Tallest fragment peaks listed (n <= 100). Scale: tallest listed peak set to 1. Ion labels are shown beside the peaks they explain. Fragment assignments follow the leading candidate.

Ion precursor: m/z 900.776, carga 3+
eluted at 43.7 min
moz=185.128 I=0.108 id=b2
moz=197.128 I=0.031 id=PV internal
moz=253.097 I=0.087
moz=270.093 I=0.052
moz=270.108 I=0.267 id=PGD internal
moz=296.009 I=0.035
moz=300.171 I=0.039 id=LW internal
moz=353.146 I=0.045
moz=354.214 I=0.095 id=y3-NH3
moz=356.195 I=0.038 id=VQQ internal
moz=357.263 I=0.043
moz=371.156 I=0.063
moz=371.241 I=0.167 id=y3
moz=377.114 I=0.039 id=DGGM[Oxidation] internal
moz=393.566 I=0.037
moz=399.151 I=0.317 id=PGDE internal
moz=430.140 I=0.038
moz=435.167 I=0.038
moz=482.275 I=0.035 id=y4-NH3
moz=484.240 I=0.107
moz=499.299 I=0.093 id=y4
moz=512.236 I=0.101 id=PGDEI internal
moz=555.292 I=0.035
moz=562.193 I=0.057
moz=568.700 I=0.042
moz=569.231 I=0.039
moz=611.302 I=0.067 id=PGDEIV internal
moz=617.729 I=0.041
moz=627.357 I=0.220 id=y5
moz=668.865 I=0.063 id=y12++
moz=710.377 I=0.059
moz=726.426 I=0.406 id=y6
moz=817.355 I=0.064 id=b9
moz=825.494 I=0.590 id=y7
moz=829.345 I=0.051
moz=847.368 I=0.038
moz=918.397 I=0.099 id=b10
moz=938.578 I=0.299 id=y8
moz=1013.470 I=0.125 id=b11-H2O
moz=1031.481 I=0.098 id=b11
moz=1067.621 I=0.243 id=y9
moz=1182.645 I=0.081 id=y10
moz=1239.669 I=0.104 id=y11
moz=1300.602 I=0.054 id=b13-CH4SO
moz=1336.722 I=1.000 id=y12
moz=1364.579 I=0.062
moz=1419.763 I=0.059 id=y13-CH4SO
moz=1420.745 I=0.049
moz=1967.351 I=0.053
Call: IAADGGM[Oxidation]NATLWM[Oxidation]PGDEIVVQQPVR
ID confidence: 0.99
Modifications: oxidation on M7 and oxidation on M13 | Theoretical neutral mass: 2699.3047 Da | Intensity explained: 82% | Bonds covered: 14 of 24 | Protein's organism: Chlorobaculum tepidum | Neutral mass: 2699.306 Da | Order taken from the database: I1-A2, A3-A9, W12-M13, P23-R25

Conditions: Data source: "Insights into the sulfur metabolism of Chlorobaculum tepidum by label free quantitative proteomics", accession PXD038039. Species of origin: Chlorobaculum tepidum TLS. The protease used was trypsin. The experiment used HCD for fragmentation.